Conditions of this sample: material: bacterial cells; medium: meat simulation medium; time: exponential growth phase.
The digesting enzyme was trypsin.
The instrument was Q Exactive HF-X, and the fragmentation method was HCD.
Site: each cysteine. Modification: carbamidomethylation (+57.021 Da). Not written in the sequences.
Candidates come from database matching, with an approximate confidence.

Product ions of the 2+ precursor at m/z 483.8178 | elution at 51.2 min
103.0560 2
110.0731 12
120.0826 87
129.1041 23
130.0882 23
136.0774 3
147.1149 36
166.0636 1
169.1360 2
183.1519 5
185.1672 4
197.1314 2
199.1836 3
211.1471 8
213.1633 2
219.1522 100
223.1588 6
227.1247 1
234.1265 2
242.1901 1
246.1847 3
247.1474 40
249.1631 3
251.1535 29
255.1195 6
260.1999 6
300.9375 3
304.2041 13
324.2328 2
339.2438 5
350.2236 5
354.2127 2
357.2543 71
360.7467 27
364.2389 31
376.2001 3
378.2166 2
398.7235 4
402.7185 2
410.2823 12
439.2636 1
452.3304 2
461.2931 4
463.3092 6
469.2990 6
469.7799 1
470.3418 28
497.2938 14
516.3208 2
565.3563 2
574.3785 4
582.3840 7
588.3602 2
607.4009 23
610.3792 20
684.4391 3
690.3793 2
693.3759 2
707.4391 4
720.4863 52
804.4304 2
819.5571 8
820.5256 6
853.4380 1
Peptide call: FVLHLPLK (almost certain, 99%)
Monoisotopic mass: 965.6062 Da
Error: +15.3 ppm
Intensity explained: 92%
Neutral mass: 965.621 Da
Peak identities: 110.0731 imm. H | 120.0826 imm. F | 129.1041 y1-H2O | 130.0882 y1-NH3 | 147.1149 y1 | 183.1519 internal LP-CO | 185.1672 internal VL-CO | 211.1471 internal LP | 213.1633 internal VL | 219.1522 a2 | 223.1588 internal LH-CO | 242.1901 y2-H2O | 247.1474 b2 | 251.1535 internal LH | 260.1999 y2 | 304.2041 y5^2+ | 324.2328 internal LPL | 339.2438 y3-H2O | 350.2236 internal VLH | 357.2543 y3 | 360.7467 y6^2+ | 364.2389 internal LHL | 410.2823 y7^2+ | 452.3304 y4-H2O | 461.2931 internal LHLP | 463.3092 internal VLHL | 469.2990 a4 | 470.3418 y4 | 497.2938 b4 | 582.3840 a5 | 607.4009 y5 | 610.3792 b5 | 707.4391 b6 | 720.4863 y6 | 819.5571 y7 | 820.5256 b7